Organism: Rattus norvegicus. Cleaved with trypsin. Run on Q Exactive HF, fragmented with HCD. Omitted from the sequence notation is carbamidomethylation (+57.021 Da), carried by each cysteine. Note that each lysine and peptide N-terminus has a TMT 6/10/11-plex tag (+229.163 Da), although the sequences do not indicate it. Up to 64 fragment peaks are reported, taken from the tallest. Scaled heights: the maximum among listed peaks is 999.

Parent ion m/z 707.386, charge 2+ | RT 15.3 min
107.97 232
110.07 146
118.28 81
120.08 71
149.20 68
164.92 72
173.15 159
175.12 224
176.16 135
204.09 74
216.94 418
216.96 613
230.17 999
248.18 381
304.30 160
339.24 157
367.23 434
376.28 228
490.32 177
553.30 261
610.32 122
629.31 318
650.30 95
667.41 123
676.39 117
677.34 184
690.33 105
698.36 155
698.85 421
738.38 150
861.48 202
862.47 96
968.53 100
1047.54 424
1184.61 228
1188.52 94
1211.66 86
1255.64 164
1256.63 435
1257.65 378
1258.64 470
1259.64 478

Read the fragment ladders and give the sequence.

The precursor's neutral mass is 1412.757 Da, given m/z 707.386 and charge 2+.

y series read C-terminus first; origin at water plus a proton (19.018):
y1 376.28: +357.26 = K(+229.16)
y2 490.32: +114.04 = N
y3 676.39: +186.07 = W
y5 861.48: +185.09 = a mass that would fit A + N, or G + Q
y ion 1047.54: +186.06 = a mass that would fit W, or A + D, or E + G
Spacing between the final y ion and MH+: 366.22 = H with the terminal +229.16

Starting from a proton (1.007), the b series reads from the N-terminus:
b1 367.23: +366.22 = H with the terminal +229.16
b ion 553.30: +186.07 = a mass that would fit W, or A + D, or E + G
b ion 610.32: +57.02 = G
b ion 738.38: +128.06 = Q
The gap from the last b ion to the whole peptide (MH+, less water) is 657.37, which corresponds to a gap (residues unknown)

From these steps alone: H[186.07 Da]GQWNK.

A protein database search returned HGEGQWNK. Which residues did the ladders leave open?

186.07 Da is GE, whose residues add up to 186.064.
Total: 1412.757 Da calculated, 1412.757 Da from the precursor.

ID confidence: near certain, 99%
Ions assigned:
- whole tag, 230.17
- b1, 367.23
- y7, 1047.54
- b3, 553.30
- y1, 376.28
- y5, 861.48
- y2, 490.32
- a1, 339.24
- b5, 738.38
- imm(H), 110.07
- b4, 610.32
- y3, 676.39